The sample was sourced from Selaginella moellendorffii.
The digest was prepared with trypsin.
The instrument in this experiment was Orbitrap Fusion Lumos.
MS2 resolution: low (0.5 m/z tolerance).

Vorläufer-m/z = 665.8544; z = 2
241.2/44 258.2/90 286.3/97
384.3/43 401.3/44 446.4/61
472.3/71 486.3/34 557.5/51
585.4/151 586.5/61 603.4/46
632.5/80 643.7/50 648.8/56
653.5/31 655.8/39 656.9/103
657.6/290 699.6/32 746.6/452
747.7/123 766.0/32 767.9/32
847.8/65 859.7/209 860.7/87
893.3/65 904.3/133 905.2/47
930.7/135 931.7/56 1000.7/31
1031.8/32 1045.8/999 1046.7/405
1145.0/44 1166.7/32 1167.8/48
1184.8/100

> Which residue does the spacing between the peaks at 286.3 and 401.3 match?
Subtraction gives 115.0, which matches the residue mass of aspartate (D) (115.0).

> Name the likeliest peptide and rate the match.
WVDAINSVDAIK
Match confidence: 0.99

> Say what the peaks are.
446.4 y4; 632.5 y6 +SV; 746.6 y7 +N; 859.7 y8 +I; 930.7 y9 +A; 1045.8 y10 +D; 1145.0 y11 +V; 286.3 b2 +WV; 401.3 b3 +D; 472.3 b4 +A; 585.4 b5 +I; 699.6 b6 +N; 1000.7 b9 +SVD; 1184.8 b11 +AI; 1166.7 b11-H2O; 1167.8 b11-NH3; 258.2 a2; 557.5 a5; 656.9 parent-H2O++; 586.5 b5 isotope; 747.7 y7 isotope; 860.7 y8 isotope; 931.7 y9 isotope; 1046.7 y10 isotope

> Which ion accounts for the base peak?
m/z 1045.8 is identified as y10, representing the last 10 residues (DAINSVDAIK), charge 1+.